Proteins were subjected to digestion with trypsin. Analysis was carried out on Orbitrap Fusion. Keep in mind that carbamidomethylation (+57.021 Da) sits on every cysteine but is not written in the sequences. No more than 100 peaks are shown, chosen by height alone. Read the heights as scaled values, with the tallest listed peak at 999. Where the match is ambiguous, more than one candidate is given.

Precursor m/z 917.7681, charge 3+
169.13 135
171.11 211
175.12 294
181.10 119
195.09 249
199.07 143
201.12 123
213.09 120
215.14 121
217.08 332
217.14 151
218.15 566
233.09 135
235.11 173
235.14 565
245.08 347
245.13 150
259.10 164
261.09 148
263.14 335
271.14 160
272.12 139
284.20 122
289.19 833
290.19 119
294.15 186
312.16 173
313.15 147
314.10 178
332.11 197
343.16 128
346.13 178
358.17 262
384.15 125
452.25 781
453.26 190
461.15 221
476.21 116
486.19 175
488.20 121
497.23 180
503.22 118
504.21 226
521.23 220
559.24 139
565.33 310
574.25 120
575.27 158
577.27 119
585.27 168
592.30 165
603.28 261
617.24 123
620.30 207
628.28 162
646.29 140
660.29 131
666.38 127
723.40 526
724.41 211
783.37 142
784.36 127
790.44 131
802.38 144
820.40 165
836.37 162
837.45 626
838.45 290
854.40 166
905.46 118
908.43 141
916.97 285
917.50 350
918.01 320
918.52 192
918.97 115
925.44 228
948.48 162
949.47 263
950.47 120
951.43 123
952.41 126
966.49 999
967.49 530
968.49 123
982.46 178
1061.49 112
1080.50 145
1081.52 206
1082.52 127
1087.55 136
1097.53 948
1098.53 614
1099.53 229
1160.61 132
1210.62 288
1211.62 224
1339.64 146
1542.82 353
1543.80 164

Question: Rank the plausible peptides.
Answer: YVSNGVYAAGVDTDELMENGTLYAAK
ID confidence: 99%
Other possibilities: none found

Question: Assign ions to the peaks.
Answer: 199.07: internal DT-H2O | 201.12: y2-NH3 | 215.14: internal TL | 217.08: internal DT | 218.15: y2 | 233.09: internal ME-CO | 235.11: internal YA | 235.14: a2 | 245.08: internal DE | 245.13: b2-H2O | 259.10: internal SNG | 261.09: internal ME | 263.14: b2 | 271.14: internal NGV | 272.12: internal GVD | 289.19: y3 | 290.19: y3 iso1 | 314.10: internal DTD-H2O | 332.11: internal DTD | 343.16: internal AGVD | 346.13: internal TDE | 452.25: y4 | 453.26: y4 iso1 | 461.15: internal DTDE | 503.22: b5-H2O | 504.21: b5-NH3 | 521.23: b5 | 565.33: y5 | 603.28: b6-NH3 | 620.30: b6 | 666.38: y6 | 723.40: y7 | 783.37: b7 | 854.40: b8 | 925.44: b9 | 948.48: y9-H2O | 966.49: y9 | 967.49: y9 iso1 | 968.49: y9 iso2 | 982.46: b10 | 1080.50: y10-NH3 | 1097.53: y10 | 1098.53: y10 iso1 | 1099.53: y10 iso2 | 1210.62: y11 | 1211.62: y11 iso1 | 1339.64: y12

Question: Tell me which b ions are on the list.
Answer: b2, b5, b6, b7, b8, b9 and b10.